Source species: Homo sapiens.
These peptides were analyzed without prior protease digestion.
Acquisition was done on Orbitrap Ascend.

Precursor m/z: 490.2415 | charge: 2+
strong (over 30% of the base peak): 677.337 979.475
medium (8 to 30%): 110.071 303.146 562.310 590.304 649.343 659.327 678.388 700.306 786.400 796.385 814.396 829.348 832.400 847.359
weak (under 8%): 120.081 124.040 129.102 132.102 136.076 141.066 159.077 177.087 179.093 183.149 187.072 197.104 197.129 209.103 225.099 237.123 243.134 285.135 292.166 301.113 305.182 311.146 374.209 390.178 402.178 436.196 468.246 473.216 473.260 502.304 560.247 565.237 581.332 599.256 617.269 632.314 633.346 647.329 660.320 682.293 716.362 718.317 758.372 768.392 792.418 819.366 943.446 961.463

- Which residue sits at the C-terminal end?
  Phenylalanine [F].

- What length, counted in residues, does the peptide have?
  Peptide length = 8 residues.

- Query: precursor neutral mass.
  From (m/z − 1.00728) × 2 we get 978.468 Da.

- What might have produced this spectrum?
  RYGNVSHF
P(correct): 0.99

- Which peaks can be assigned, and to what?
  - 303.146: y(2)+
- 390.178: y(3)+
- 590.304: b(5)+
- 677.337: b(6)+
- 814.396: b(7)+
- 285.135: y(2)-H2O+
- 659.327: b(6)-H2O+
- 796.385: b(7)-H2O+
- 562.310: a(5)+
- 649.343: a(6)+
- 786.400: a(7)+
- 979.475: prec+
- 110.071: Imm-H
- 120.081: Imm-F
- 136.076: Imm-Y